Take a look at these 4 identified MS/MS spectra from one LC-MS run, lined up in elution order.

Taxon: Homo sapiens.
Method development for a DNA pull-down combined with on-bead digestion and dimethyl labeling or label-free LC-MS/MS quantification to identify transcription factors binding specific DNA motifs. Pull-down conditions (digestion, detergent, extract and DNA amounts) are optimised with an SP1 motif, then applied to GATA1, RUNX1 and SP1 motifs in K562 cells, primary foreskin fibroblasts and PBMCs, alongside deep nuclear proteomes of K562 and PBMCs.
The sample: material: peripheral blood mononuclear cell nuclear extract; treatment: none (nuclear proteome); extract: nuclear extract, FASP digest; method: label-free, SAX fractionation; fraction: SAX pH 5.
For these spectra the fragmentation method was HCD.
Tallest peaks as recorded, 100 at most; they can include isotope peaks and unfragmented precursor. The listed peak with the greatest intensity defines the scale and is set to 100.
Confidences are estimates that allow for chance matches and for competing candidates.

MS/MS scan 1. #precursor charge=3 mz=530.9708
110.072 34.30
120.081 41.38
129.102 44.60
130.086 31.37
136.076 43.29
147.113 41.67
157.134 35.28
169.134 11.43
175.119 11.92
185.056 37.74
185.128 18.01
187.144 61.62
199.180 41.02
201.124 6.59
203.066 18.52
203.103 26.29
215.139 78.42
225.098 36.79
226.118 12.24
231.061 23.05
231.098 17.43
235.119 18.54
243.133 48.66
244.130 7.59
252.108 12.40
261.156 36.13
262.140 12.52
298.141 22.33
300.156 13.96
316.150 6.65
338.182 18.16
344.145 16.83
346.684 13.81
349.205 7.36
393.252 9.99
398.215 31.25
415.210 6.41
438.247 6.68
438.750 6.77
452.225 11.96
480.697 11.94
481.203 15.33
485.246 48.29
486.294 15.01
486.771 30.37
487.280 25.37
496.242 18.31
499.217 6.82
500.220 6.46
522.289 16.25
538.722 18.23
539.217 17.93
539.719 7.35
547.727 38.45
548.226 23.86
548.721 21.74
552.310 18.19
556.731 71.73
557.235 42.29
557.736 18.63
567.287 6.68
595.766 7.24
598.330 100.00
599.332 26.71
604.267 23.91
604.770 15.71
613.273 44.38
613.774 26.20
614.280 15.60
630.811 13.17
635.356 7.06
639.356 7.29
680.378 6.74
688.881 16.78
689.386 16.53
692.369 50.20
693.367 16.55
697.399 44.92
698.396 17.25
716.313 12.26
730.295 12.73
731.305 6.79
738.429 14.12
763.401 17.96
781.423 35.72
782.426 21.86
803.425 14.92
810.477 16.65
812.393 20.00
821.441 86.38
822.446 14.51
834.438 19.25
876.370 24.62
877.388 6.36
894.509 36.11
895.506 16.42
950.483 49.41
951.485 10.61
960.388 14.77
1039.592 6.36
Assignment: TLSHITQLVLSHNK (prob. 0.99)
Modified residues: none; Monoisotopic mass: 1589.8889 Da; Order not fixed by the main ion series: T1-L2, S3-I5, T6-Q7
Peak labels: 110.07 imm(H), 129.10 y1-H2O, 130.09 y1-NH3, 147.11 y1, 187.14 a2, 215.14 b2, 244.13 y2-NH3, 261.16 y2, 338.18 internal LSH, 349.21 y6 2+, 398.22 y3, 438.75 b8-H2O 2+, 452.23 internal LSHN, 485.25 y4, 552.31 b5, 598.33 y5, 599.33 y5 isotope, 635.36 b6-H2O, 680.38 y6-NH3, 688.88 y12 2+, 689.39 y12 2+ isotope, 697.40 y6, 763.40 b7-H2O, 781.42 b7, 782.43 b7 isotope, 810.48 y7, 894.51 b8, 895.51 b8 isotope, 1039.59 y9

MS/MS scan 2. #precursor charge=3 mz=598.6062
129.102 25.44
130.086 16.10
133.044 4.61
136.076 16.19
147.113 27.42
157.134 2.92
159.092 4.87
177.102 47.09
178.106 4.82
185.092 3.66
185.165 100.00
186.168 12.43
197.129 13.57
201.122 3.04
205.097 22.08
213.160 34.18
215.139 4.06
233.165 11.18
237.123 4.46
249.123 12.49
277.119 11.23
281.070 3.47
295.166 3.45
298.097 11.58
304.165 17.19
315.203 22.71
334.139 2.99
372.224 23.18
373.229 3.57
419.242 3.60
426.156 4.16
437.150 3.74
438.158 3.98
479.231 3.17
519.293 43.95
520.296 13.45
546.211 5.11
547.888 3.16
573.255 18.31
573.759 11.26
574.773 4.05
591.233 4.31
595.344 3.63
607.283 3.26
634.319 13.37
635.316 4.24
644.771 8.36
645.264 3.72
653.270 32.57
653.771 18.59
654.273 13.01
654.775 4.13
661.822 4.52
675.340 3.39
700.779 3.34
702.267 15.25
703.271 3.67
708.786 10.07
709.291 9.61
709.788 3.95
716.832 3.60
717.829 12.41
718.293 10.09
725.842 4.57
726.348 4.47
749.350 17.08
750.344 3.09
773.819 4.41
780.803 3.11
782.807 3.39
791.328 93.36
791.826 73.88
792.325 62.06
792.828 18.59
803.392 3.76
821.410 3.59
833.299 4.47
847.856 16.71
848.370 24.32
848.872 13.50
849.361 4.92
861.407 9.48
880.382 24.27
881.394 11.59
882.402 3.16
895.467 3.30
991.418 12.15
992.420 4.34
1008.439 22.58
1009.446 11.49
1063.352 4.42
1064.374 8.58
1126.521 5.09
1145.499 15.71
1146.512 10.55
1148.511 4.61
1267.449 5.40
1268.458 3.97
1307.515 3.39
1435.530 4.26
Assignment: VLFEC(cam)HQMDDFGPAK (prob. 0.99)
Modified residues: carbamidomethylation on C5; Monoisotopic mass: 1792.7913 Da; Order not fixed by the main ion series: V1-L2, F3-E4, P13-A14
Peak labels: 129.10 y1-H2O, 130.09 y1-NH3, 133.04 imm(C(cam)), 147.11 y1, 177.10 internal FG-CO, 178.11 internal FG-CO isotope, 185.17 a2, 186.17 a2 isotope, 201.12 y2-NH3, 205.10 internal FG, 213.16 b2, 249.12 internal FE-CO, 277.12 internal FE, 298.10 internal C(cam)H, 315.20 y3, 372.22 y4, 373.23 y4 isotope, 426.16 internal C(cam)HQ, 437.15 internal FEC(cam), 519.29 y5, 520.30 y5 isotope, 573.26 y10 2+, 573.76 y10 2+ isotope, 634.32 y6, 653.27 y11 2+, 653.77 y11 2+ isotope, 654.27 y11 2+ 2nd isotope, 654.78 y11 2+ 3rd isotope, 708.79 y12-H2O 2+, 709.29 y12-H2O 2+ isotope, 709.79 y12-H2O 2+ 2nd isotope, 749.35 y7, 782.81 y13-NH3 2+, 791.33 y13 2+, 791.83 y13 2+ isotope, 792.33 y13 2+ 2nd isotope, 792.83 y13 2+ 3rd isotope, 880.38 y8, 991.42 y9-NH3, 992.42 y9-NH3 isotope, 1008.44 y9, 1009.45 y9 isotope, 1145.50 y10, 1146.51 y10 isotope

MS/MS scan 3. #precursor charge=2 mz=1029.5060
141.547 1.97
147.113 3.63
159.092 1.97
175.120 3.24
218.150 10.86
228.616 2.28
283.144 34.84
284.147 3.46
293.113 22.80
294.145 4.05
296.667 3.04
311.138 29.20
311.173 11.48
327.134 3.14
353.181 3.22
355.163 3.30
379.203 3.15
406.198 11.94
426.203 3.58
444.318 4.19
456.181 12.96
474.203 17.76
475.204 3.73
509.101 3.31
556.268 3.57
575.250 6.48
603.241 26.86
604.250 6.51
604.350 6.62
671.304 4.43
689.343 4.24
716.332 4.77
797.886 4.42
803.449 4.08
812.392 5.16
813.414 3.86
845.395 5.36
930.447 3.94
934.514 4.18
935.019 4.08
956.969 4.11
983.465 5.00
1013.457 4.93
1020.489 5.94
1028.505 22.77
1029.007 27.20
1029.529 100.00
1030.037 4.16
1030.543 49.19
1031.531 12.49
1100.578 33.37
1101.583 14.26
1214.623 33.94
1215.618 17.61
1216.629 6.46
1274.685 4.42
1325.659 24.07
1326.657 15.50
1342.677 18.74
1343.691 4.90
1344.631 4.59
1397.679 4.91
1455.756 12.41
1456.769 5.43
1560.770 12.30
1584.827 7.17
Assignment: FYYEIQNAPEQAC(cam)LLAK (prob. 0.99)
Modified residues: carbamidomethylation on C13; Monoisotopic mass: 2056.9928 Da; Order not fixed by the main ion series: F1-Y2, A8-E10, Q11-A12
Peak labels: 147.11 y1, 218.15 y2, 283.14 a2, 284.15 a2 isotope, 293.11 internal YE, 311.14 b2, 327.13 internal YY, 355.16 internal PEQ, 406.20 internal YEI, 444.32 y4, 474.20 b3, 475.20 b3 isotope, 575.25 a4, 603.24 b4, 604.25 b4 isotope, 604.35 y5, 716.33 b5, 803.45 y7, 1020.49 p-H2O 2+, 1100.58 y10, 1101.58 y10 isotope, 1214.62 y11, 1215.62 y11 isotope, 1216.63 y11 2nd isotope, 1325.66 y12-NH3, 1326.66 y12-NH3 isotope, 1342.68 y12, 1343.69 y12 isotope, 1455.76 y13, 1456.77 y13 isotope, 1584.83 y14

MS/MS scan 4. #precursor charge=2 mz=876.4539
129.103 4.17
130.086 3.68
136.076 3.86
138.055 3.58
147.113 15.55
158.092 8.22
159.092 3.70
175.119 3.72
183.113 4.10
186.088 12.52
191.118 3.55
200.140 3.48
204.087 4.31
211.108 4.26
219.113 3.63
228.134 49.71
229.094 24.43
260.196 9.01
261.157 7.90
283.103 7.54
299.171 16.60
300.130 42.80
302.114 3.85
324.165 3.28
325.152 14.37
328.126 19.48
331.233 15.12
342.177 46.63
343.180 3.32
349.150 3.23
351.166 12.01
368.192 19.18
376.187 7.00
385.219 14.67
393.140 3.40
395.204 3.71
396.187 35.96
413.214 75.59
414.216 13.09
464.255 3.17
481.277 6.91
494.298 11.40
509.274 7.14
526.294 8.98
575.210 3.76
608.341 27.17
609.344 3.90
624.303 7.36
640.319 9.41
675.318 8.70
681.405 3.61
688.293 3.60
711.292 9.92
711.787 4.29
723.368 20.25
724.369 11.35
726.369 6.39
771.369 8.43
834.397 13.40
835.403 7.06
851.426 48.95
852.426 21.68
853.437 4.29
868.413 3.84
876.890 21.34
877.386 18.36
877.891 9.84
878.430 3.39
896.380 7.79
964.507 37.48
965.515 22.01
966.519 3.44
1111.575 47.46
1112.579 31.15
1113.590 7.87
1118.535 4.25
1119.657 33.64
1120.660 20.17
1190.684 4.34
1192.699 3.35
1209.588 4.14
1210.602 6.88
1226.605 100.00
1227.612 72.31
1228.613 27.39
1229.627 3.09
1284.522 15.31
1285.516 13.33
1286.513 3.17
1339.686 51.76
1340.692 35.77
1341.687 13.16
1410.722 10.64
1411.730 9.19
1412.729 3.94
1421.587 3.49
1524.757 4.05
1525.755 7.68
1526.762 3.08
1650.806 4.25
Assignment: INNAIDFIQDNYALK (prob. 0.99)
Modified residues: none; Monoisotopic mass: 1750.8890 Da; Order not fixed by the main ion series: I1-N2
Peak labels: 129.10 y1-H2O, 130.09 y1-NH3, 136.08 imm(Y), 147.11 y1, 158.09 internal NA-CO, 186.09 internal NA, 200.14 a2, 211.11 b2-NH3, 228.13 b2, 229.09 internal NN, 260.20 y2, 261.16 internal FI, 299.17 internal NAI, 300.13 internal NNA, 324.17 b3-H2O, 325.15 b3-NH3, 331.23 y3, 342.18 b3, 343.18 b3 isotope, 349.15 internal NYA, 376.19 internal IDF, 385.22 a4, 393.14 internal DNY, 395.20 b4-H2O, 396.19 b4-NH3, 413.21 b4, 414.22 b4 isotope, 494.30 y4, 509.27 b5-NH3, 526.29 b5, 608.34 y5, 609.34 y5 isotope, 624.30 b6-NH3, 723.37 y6, 724.37 y6 isotope, 771.37 b7-NH3, 834.40 y7-NH3, 835.40 y7-NH3 isotope, 851.43 y7, 852.43 y7 isotope, 853.44 y7 2nd isotope, 964.51 y8, 965.52 y8 isotope, 966.52 y8 2nd isotope, 1111.58 y9, 1112.58 y9 isotope, 1113.59 y9 2nd isotope, 1209.59 y10-NH3, 1226.61 y10, 1227.61 y10 isotope, 1228.61 y10 2nd isotope, 1229.63 y10 3rd isotope, 1339.69 y11, 1340.69 y11 isotope, 1341.69 y11 2nd isotope, 1410.72 y12, 1411.73 y12 isotope, 1412.73 y12 2nd isotope, 1524.76 y13